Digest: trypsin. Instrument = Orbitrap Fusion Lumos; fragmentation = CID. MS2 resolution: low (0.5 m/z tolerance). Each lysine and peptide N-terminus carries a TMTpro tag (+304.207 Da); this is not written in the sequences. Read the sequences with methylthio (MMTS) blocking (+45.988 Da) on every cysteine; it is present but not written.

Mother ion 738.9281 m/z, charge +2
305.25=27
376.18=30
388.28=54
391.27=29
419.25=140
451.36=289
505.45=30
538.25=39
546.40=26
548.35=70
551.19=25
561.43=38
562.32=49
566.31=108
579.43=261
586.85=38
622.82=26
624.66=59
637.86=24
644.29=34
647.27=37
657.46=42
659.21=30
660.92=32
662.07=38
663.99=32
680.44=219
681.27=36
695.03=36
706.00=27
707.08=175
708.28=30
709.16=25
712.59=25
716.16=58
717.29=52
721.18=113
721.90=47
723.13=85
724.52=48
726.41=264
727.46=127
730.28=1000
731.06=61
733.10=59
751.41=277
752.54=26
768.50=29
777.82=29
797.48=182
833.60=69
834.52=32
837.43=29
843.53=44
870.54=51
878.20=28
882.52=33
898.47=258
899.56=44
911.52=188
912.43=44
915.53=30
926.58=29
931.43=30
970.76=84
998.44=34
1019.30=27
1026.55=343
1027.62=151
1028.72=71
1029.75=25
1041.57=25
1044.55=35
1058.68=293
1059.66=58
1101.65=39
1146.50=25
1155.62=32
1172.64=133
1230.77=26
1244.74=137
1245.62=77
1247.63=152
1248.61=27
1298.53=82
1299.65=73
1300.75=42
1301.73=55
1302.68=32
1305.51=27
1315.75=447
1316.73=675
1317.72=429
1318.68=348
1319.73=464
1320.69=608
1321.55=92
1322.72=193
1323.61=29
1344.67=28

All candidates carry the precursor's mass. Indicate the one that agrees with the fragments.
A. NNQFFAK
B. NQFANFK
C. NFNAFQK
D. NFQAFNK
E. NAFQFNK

C
Counting the matched b and y ions gives 5 for A, 5 for B, 12 for C, 8 for D and 6 for E.

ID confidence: 0.99
Interpreted peaks:
y1	451.36
y2	579.43
y3	726.41
y4	797.48
y5	911.52
y6	1058.68
b1	419.25
b2	566.31
b3	680.44
b4	751.41
b5	898.47
b6	1026.55
y2-H2O	561.43
y2-NH3	562.32
y6-NH3	1041.57
b2-H2O	548.35
a1	391.27
a2	538.25
prec-H2O^2+	730.28
b3 M+1	681.27
y3 M+1	727.46
b4 M+1	752.54
b5 M+1	899.56
y5 M+1	912.43
b6 M+1	1027.62
y6 M+1	1059.66